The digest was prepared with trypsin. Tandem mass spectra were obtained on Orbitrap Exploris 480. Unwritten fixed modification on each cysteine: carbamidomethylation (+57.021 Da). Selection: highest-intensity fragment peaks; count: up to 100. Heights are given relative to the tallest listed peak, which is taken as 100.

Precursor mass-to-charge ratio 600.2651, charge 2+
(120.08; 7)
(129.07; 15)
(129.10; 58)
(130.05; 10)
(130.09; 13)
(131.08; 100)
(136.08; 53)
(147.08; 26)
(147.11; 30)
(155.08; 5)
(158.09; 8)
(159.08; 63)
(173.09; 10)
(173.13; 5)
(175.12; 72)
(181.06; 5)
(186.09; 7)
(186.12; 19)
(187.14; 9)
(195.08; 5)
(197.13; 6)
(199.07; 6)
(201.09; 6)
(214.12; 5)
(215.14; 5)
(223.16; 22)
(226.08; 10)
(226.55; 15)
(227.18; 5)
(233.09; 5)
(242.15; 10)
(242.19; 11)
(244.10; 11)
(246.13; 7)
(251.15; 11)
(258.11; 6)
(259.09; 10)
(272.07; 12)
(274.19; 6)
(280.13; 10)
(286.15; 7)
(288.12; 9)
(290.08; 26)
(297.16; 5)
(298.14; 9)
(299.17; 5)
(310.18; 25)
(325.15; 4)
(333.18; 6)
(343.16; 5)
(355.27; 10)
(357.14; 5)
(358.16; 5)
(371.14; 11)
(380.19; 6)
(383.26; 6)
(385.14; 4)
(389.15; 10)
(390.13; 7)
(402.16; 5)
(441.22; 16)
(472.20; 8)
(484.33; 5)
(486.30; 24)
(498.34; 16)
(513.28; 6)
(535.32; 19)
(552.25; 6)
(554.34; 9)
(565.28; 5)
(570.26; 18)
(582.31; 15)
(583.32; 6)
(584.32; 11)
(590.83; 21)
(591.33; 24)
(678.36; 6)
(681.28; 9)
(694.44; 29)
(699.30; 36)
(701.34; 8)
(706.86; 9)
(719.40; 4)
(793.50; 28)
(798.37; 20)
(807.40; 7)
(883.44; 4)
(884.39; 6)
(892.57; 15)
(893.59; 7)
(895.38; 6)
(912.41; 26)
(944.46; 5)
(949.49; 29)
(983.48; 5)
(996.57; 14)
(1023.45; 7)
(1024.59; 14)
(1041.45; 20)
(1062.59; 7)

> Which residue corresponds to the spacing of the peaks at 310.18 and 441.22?
The distance between the peaks is 131.04, which fits the residue mass of methionine (M), 131.04.

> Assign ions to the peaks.
a2	131.08
b2	159.08
y1-18	129.10
imm(Y)	136.08
y5	699.30
y1	147.11
y7	912.41
y2	310.18
y8	1041.45
y6	798.37
y4	570.26
y3	441.22
y1-17	130.09
b3	288.12
int(ENVE)	472.20
y8-18	1023.45
int(EEM)	390.13
y4-18	552.25
int(ENV)	343.16
int(VEE)	358.16
b4	402.16
b4-17	385.14
int(ENV-18)	325.15

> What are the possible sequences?
#1 SAENVEEMYK (confidence 0.99)

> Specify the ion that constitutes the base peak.
Peak at m/z 131.08, assigned a2: the first 2 residues (SA), charge 1+, minus CO.